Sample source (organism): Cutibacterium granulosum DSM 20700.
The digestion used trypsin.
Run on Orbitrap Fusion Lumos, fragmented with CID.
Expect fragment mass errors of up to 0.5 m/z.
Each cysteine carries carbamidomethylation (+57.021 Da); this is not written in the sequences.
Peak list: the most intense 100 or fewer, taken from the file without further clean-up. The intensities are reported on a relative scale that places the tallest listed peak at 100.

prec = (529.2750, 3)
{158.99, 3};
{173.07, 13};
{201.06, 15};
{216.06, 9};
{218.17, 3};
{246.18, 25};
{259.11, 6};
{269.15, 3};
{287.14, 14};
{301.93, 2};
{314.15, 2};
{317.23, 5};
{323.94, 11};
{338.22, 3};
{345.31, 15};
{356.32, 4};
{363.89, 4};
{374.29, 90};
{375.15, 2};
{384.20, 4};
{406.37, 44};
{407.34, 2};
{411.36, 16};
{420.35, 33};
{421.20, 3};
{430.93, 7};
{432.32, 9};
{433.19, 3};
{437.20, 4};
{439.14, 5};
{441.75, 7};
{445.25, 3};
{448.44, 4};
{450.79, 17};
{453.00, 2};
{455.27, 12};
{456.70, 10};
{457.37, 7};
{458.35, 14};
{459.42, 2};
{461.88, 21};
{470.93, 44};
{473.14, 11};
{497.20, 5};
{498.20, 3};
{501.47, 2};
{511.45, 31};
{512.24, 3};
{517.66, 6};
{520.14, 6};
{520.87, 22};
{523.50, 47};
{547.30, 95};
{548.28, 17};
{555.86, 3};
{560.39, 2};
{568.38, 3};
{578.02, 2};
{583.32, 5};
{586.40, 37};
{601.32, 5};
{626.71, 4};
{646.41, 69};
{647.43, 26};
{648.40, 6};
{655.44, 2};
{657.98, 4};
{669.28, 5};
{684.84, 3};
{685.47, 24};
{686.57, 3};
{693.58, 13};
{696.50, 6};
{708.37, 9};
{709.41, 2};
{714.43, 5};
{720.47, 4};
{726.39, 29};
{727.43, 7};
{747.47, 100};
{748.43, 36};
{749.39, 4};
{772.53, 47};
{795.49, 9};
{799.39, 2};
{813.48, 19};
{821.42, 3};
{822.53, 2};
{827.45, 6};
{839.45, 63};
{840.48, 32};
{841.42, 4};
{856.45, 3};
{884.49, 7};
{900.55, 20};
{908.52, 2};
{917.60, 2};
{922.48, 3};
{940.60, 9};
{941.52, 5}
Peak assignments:
218.17 y2
317.23 y3
432.32 y4
547.30 y5
646.41 y6
323.94 y6^2
747.47 y7
374.29 y7^2
430.93 y8^2
917.60 y9
693.58 y13^2
568.38 b5
669.28 b6
726.39 b7
839.45 b8
420.35 b8^2
940.60 b9
470.93 b9^2
900.55 y9-NH3
708.37 b7-H2O
461.88 b9-H2O^2
511.45 b10-H2O^2
173.07 a2
411.36 b8-H2O^2 or a4
523.50 parent-H2O^3
433.19 y4 13C
548.28 y5 13C
647.43 y6 13C
709.41 b7-H2O 13C
727.43 b7 13C
748.43 y7 13C
840.48 b8 13C
941.52 b9 13C
Ranked matches:
1) SLTHETGITVDDVAK | 99%
Modified residues: none
Chemical formula: C67H112N18O26
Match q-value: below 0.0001
Precursor neutral mass: 1584.803 Da